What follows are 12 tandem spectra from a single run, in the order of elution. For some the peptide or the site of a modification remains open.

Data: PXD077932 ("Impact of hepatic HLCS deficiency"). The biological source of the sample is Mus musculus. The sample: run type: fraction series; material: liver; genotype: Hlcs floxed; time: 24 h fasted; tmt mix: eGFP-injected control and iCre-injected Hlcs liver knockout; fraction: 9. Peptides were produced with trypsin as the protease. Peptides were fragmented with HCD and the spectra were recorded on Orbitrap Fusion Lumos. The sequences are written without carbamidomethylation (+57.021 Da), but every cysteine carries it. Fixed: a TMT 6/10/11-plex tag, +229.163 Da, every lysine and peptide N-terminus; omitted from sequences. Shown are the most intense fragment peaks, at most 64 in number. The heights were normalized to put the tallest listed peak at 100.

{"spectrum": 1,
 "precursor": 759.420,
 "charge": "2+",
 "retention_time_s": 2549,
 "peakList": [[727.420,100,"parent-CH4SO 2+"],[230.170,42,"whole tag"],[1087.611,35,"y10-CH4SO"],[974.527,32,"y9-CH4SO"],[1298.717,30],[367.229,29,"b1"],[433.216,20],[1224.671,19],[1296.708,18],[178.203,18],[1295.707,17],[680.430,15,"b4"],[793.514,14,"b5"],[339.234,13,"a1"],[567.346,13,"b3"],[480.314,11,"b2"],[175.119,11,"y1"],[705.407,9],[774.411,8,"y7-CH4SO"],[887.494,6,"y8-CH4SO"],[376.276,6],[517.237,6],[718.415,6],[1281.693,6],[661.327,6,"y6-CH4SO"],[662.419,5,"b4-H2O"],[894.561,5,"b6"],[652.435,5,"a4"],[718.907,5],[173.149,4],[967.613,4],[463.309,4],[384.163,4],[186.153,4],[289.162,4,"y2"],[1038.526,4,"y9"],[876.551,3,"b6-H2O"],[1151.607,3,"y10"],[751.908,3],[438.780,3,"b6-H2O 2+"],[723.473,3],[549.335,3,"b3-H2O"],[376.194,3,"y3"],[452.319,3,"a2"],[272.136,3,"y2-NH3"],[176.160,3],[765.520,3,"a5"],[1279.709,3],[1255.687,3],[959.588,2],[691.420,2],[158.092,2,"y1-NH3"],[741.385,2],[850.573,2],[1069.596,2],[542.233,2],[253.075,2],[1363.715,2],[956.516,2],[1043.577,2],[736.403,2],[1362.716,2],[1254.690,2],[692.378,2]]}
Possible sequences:
* HLSLLTTM(ox)SNR (prob. 0.99)
Taxon: Mus musculus

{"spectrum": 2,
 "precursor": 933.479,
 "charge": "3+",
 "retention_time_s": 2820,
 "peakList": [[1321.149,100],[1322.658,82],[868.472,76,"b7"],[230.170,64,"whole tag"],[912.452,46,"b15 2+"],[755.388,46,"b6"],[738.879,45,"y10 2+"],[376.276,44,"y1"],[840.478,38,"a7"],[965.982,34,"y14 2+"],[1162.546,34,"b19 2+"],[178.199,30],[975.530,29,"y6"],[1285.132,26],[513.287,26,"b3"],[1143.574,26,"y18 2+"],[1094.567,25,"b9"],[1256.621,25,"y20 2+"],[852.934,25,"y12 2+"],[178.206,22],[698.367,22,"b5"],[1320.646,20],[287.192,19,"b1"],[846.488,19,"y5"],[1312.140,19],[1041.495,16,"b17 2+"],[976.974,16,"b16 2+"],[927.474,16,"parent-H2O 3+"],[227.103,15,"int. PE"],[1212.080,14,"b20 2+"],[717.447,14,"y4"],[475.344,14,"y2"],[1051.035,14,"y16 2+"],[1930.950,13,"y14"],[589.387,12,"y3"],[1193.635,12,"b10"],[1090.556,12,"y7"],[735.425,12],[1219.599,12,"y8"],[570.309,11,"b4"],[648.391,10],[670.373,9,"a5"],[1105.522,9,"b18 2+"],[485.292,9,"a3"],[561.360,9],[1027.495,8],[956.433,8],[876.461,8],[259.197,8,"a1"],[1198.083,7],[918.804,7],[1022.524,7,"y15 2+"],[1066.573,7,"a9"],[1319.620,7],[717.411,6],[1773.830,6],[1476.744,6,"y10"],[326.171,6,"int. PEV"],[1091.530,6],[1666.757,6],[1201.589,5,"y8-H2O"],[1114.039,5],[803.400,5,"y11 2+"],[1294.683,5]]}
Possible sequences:
* GPEGQGLPEVETREDEEQNVK (prob. 0.99)
Taxon: Mus musculus

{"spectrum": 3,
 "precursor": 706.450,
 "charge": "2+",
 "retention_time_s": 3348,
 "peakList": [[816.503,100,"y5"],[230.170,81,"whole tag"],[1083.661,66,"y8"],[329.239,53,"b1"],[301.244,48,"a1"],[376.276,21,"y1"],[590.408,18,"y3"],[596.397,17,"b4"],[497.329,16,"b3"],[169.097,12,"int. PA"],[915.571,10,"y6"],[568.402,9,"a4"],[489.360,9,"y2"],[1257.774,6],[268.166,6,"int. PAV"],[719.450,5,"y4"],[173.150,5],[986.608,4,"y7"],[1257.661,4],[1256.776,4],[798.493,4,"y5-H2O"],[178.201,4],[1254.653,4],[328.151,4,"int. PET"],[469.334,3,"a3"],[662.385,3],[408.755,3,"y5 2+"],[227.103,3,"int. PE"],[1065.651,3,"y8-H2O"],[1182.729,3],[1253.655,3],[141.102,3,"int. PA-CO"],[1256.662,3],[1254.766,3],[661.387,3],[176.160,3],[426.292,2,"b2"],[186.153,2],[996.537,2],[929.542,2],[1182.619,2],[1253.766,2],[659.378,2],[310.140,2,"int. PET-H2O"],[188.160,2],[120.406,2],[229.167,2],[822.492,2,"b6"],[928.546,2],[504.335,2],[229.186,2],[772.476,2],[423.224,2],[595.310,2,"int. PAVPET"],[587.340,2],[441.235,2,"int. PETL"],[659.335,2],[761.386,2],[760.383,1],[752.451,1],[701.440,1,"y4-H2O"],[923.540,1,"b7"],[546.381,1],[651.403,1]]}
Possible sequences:
* VPAVPETLK (prob. 0.99)
Taxon: Mus musculus

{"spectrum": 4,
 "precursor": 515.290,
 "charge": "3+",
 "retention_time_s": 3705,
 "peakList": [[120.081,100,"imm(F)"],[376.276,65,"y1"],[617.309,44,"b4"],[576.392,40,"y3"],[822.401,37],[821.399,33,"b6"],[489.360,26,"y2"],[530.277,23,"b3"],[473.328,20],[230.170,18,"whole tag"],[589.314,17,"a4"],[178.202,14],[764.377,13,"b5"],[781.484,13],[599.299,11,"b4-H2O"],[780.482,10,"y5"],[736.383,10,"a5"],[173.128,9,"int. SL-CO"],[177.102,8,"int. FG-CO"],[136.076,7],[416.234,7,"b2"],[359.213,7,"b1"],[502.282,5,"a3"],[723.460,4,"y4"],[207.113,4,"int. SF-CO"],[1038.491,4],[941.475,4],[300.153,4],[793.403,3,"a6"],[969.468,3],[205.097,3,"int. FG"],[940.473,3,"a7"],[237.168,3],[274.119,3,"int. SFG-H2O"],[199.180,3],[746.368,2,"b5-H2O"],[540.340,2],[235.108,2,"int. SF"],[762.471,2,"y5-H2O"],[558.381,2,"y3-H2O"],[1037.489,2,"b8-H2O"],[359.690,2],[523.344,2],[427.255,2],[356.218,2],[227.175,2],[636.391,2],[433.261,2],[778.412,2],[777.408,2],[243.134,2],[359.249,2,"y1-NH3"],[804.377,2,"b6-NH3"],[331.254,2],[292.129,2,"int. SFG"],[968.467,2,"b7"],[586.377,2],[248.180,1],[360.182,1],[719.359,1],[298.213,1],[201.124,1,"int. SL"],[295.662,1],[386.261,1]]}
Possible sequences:
* EGNSFGFSLK (prob. 0.99)
Taxon: Mus musculus

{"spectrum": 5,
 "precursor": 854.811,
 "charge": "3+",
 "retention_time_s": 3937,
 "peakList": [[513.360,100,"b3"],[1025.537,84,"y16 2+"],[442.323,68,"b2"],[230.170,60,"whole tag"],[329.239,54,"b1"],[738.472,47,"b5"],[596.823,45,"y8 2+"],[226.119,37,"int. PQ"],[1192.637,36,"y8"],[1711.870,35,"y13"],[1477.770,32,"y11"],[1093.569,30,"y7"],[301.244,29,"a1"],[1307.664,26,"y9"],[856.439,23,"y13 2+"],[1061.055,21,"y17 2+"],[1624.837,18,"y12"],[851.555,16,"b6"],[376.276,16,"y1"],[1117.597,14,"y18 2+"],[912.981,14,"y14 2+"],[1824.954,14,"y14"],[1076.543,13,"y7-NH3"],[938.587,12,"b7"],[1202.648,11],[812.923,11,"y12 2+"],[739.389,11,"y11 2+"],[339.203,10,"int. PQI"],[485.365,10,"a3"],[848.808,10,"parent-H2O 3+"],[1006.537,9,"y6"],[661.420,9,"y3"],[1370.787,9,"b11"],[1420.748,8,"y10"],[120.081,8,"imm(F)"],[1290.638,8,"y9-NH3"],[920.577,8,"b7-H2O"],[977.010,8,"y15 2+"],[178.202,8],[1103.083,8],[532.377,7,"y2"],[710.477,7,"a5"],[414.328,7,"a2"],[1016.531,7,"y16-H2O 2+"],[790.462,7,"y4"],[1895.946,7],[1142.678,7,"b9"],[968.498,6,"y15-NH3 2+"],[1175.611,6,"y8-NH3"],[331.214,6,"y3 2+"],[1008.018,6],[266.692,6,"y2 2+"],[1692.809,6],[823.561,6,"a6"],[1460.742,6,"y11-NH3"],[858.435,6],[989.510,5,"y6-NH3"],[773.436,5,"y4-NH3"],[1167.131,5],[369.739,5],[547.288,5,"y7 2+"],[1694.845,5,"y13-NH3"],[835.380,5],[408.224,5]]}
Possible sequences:
* VLAPQISFGLDVSSEEERK (prob. 0.99)
Taxon: Mus musculus

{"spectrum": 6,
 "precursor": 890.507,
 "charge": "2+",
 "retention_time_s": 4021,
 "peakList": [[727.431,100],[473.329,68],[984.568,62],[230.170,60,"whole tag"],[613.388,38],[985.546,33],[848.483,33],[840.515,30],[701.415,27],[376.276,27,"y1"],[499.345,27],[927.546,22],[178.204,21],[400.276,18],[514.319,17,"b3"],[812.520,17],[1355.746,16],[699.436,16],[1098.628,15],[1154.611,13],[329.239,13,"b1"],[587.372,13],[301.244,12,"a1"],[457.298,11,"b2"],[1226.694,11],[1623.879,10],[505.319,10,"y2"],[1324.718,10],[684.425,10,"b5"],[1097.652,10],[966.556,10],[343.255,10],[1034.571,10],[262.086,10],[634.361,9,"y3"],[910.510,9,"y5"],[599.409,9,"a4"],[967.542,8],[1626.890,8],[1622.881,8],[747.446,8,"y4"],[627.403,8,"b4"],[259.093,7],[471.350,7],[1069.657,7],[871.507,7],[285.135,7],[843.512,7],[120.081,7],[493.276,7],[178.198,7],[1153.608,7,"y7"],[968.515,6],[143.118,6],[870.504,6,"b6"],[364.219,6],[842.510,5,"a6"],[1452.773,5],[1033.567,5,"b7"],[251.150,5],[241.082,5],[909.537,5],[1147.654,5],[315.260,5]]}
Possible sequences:
* VQGIGWYLEEK (prob. 0.90)
Taxon: Mus musculus

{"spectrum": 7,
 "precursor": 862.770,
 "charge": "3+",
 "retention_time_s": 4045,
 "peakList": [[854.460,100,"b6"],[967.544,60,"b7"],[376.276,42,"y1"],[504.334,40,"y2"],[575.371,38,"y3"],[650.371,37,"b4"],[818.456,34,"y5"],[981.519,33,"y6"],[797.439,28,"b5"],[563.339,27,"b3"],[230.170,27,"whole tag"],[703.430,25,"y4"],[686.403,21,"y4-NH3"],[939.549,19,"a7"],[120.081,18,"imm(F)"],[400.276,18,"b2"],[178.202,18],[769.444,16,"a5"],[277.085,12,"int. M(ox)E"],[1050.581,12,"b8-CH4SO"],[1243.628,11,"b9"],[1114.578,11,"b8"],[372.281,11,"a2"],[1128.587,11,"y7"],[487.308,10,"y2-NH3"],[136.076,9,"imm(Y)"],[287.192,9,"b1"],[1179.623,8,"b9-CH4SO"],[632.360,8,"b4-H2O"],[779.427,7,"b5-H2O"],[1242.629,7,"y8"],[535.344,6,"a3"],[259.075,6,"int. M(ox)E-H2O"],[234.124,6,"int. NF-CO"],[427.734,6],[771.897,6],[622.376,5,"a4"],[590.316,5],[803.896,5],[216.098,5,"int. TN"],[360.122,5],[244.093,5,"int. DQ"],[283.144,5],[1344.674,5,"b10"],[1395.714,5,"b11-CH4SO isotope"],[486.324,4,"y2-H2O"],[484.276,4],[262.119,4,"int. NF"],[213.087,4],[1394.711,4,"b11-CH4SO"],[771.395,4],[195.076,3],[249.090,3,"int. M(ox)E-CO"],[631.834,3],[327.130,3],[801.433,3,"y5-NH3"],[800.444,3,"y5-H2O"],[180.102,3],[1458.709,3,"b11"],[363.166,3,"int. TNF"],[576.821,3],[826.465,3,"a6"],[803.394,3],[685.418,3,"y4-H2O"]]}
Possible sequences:
* GIYSFGLM(ox)ETNFYDQAQK (prob. 0.99)
Taxon: Mus musculus

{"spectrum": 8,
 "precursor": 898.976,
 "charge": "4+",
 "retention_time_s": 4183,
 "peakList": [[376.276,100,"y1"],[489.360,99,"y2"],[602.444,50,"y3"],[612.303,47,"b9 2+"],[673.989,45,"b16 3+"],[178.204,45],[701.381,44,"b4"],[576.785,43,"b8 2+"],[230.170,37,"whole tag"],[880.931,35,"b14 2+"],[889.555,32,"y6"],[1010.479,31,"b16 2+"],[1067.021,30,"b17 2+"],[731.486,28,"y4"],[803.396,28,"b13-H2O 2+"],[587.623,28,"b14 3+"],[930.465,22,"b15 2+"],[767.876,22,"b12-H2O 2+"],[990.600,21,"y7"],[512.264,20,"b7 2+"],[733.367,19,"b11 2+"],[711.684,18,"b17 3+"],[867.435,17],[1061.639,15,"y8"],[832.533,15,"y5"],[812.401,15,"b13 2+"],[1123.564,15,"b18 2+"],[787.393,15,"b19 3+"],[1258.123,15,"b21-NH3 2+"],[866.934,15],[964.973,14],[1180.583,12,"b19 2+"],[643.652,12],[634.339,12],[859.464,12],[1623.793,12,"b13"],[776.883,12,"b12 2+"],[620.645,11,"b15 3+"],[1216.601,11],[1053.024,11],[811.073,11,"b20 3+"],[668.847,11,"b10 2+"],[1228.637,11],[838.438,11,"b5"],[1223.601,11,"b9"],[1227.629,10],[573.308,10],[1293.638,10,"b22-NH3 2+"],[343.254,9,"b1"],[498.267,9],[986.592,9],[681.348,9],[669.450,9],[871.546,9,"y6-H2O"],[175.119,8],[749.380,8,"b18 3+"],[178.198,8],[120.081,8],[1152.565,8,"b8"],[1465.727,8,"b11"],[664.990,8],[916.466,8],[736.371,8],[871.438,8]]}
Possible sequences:
* LWGDHGQEALESAHVCLINATATGTEILK (prob. 0.99)
Taxon: Mus musculus

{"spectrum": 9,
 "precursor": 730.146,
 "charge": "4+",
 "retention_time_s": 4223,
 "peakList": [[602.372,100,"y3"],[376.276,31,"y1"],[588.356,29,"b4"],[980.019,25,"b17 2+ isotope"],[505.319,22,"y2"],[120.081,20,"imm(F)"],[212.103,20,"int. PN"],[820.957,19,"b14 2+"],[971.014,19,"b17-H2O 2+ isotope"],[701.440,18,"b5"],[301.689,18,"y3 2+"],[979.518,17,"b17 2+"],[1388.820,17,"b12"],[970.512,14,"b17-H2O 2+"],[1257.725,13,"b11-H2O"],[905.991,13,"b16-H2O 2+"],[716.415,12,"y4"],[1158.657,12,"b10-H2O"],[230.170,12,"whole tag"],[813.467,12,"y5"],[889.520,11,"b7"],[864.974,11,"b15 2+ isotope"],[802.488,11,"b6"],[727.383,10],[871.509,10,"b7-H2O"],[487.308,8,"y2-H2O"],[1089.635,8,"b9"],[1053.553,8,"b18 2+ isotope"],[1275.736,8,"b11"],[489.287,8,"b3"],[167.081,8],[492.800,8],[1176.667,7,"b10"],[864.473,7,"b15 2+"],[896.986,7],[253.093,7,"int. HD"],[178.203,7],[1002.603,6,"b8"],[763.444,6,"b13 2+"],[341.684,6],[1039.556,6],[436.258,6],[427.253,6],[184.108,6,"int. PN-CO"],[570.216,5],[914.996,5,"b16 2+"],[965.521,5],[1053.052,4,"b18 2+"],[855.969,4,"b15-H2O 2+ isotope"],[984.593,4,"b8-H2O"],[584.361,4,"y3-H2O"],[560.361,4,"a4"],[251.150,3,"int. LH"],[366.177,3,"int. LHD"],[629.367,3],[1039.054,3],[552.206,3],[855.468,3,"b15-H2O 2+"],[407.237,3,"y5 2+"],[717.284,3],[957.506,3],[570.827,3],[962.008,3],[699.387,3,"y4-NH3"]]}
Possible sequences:
* GTTVITSLSSVLHDSTEFPNPEK (prob. 0.99)
Taxon: Mus musculus

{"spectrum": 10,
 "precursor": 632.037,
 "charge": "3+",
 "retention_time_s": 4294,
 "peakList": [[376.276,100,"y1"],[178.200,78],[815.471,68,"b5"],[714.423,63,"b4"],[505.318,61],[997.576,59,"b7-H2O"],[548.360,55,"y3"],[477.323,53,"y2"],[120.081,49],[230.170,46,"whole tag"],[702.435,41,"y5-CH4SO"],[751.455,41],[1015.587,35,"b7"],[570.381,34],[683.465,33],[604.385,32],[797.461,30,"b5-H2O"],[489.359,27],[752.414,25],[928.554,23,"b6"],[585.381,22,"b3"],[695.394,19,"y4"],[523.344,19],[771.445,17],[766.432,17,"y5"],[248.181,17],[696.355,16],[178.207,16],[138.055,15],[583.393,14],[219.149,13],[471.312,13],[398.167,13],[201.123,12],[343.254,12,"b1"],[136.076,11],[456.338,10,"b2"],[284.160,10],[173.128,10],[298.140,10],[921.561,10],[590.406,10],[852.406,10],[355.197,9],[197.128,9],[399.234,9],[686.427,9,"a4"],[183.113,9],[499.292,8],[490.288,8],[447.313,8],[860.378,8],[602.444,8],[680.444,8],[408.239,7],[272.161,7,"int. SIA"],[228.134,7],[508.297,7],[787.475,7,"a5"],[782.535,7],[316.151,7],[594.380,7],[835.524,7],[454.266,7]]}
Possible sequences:
* LIEETISIAM(ox)ATK (prob. 0.99)
Taxon: Mus musculus

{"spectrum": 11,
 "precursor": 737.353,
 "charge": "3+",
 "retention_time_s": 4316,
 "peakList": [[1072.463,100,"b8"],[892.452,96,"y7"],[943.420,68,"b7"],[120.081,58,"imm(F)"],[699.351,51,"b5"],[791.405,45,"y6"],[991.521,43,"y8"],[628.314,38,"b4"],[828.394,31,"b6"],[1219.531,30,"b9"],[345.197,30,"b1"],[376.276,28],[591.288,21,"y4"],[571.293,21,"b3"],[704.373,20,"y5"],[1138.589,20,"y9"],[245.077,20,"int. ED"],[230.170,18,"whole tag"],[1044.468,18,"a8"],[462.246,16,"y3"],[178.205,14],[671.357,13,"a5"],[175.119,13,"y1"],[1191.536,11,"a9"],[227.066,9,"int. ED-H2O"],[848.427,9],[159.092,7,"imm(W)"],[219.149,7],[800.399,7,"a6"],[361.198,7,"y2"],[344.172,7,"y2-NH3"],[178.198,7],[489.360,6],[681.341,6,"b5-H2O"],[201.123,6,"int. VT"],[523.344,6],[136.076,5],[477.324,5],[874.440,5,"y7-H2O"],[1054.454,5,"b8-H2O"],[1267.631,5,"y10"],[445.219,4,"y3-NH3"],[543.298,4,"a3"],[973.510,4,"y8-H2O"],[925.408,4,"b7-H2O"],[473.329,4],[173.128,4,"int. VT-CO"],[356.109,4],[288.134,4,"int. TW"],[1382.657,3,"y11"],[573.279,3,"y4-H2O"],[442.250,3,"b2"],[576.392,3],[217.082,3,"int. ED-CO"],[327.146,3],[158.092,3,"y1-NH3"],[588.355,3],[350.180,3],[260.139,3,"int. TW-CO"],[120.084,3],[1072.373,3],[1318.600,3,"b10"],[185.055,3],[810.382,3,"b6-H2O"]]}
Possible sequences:
* DPEGAEDEFVTSIETWR (prob. 0.99)
Taxon: Mus musculus

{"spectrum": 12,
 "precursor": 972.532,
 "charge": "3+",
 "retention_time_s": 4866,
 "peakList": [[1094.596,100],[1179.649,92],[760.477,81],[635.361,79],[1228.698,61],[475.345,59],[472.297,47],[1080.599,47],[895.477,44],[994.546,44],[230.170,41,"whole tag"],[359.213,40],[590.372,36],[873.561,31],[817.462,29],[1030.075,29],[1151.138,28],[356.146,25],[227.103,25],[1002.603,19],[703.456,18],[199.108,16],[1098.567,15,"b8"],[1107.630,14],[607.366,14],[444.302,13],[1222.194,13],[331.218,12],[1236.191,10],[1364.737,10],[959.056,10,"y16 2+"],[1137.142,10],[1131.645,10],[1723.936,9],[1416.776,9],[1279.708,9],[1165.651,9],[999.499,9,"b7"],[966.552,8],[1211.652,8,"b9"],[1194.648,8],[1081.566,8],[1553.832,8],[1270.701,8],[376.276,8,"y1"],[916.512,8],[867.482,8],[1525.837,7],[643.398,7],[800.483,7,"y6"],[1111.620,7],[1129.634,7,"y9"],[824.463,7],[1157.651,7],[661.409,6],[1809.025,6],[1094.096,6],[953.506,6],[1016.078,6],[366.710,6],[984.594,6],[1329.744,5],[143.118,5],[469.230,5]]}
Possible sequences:
* GLDYYTGVIYEAVLLESPAQAGK (prob. 0.60)
* PPPPRAASGAPLRPATVLGTMEMGRR (prob. 0.10)
More than one sequence is compatible with the scan.